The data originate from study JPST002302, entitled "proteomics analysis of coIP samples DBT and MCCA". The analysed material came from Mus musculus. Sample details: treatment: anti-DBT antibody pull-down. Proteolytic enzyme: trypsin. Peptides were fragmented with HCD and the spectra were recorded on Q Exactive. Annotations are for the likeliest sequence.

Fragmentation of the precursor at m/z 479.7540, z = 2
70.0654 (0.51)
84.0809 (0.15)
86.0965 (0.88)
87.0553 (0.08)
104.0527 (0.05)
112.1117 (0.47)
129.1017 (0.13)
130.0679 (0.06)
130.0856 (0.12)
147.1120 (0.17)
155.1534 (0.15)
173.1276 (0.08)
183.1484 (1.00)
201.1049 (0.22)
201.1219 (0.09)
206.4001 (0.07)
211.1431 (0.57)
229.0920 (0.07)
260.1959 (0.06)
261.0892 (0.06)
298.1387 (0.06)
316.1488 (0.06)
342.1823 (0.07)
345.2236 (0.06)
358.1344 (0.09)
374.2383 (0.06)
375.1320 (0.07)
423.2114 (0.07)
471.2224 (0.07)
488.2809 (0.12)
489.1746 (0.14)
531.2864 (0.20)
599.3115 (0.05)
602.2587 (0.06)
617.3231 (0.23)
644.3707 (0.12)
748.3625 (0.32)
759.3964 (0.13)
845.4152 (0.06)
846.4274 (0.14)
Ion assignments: none made
Rank 1: no confident match
Measured neutral mass: 957.493 Da